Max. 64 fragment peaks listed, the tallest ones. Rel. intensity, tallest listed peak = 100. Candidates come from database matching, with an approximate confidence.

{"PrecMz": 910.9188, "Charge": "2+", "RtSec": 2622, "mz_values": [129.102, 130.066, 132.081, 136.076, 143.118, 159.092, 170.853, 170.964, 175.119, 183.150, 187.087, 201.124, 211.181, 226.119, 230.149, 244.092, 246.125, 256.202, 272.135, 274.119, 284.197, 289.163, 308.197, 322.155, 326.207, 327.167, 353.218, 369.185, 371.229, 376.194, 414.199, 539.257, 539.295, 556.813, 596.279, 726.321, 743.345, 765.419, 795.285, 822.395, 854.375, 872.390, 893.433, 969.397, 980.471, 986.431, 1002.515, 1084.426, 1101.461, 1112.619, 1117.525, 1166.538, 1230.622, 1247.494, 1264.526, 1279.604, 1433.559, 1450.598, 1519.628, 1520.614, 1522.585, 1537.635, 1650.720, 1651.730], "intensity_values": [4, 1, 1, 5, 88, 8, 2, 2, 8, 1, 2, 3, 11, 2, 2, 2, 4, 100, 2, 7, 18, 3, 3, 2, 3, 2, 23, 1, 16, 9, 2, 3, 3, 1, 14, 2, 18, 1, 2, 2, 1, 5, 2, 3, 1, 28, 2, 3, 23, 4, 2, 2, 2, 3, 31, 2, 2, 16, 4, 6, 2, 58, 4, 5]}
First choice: (cam)-LISWYDNEFGYSNR, probability 80% / none of these, probability 20%
Precursor neutral mass: 1819.823 Da
Ion assignments:
136.076,imm. Y
143.118,a1
159.092,imm. W
175.119,y1
201.124,internal IS
244.092,internal NE
246.125,internal SW-CO
256.202,a2
272.135,y2-NH3
274.119,internal SW
284.197,b2
289.163,y2
353.218,b3-H2O
371.229,b3
376.194,y3
539.257,y4
539.295,b4-H2O
596.279,y5
726.321,y6-NH3
743.345,y6
854.375,y7-H2O
872.390,y7
969.397,y8-NH3
986.431,y8
1084.426,y9-NH3
1101.461,y9
1247.494,y10-NH3
1264.526,y10
1450.598,y11
1519.628,y12-H2O
1520.614,y12-NH3
1537.635,y12
1650.720,y13
1651.730,y13 iso1

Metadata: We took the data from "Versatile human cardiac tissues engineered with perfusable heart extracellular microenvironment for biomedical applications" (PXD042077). The sample was obtained from Sus scrofa domesticus. Sample conditions: material: decellularized heart extracellular matrix hydrogel. The peptides come from proteins digested with trypsin. Mass spectrometer Q Exactive HF, fragmentation HCD.